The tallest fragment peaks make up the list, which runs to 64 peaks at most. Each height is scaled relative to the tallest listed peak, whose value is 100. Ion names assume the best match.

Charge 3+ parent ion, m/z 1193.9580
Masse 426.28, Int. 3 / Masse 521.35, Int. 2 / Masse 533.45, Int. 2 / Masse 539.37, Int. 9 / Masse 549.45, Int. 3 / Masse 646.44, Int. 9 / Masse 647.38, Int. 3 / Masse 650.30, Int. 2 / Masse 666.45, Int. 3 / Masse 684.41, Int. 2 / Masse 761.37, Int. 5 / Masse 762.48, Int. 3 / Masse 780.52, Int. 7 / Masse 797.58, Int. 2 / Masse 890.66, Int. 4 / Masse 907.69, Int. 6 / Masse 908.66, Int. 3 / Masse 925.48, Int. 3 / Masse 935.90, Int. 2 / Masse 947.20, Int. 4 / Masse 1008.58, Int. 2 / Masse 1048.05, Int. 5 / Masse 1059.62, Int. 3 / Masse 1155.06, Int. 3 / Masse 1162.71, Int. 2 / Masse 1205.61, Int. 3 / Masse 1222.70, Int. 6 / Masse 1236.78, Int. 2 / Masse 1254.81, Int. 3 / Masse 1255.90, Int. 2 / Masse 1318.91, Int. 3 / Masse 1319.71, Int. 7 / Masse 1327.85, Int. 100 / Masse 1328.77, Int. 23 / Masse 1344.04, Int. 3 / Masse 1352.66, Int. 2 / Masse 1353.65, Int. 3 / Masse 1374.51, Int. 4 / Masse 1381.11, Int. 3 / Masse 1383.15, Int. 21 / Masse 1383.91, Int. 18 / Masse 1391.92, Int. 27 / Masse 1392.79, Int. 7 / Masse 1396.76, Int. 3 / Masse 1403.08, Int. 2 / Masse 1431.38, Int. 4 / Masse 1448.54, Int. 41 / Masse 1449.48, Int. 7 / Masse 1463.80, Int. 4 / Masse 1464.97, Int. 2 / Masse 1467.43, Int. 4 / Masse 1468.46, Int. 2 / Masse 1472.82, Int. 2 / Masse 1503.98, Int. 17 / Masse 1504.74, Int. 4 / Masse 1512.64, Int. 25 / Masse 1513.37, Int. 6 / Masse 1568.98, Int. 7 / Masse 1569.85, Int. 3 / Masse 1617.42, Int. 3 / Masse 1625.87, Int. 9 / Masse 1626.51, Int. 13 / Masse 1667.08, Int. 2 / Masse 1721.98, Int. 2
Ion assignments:
* 533.45 = y5+
* 646.44 = y6+ +L
* 761.37 = y7+ +D
* 1059.62 = y10+ +NAL
* 1222.70 = y11+ +Y
* 1463.80 = y13+ +LK
* 890.66 = y16++ +NSD
* 947.20 = y17++ +L
* 1048.05 = y19++ +TT
* 1327.85 = y24++
* 1391.92 = y25++ +Q
* 1448.54 = y26++ +L
* 1512.64 = y27++ +Q
* 1625.87 = y29++ +NL
* 684.41 = b6+
* 797.58 = b7+ +L
* 925.48 = b8+ +Q
* 1467.43 = b26++
* 1205.61 = y11-NH3+
* 426.28 = b4-NH3+
* 539.37 = b5-NH3+
* 666.45 = b6-H2O+
* 780.52 = b7-NH3+
* 1383.15 = y25-H2O++ or y25-NH3++
* 647.38 = y6+ 13C
* 1464.97 = y13+ 13C
Leading candidate: QTVNLQLQPYSLVTTLNSDLKYNALDLTNNGK picked at isotope +1
Posterior probability: 30%
Close rivals: QTVNLQLQPYSLVTTLN(+0.98)SDLKYNALDLTNNGK, probability 15%; QTVNLQLQ(+0.98)PYSLVTTLNSDLKYNALDLTNNGK, probability 5%

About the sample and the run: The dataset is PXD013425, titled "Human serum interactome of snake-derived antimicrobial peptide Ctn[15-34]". The biological material was derived from Homo sapiens. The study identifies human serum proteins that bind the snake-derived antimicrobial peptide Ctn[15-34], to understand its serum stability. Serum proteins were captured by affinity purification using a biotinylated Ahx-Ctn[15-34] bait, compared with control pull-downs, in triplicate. Proteins were digested with trypsin. Recorded with CID fragmentation (instrument: LTQ Orbitrap Velos). Fragment m/z values are accurate only to about 0.5.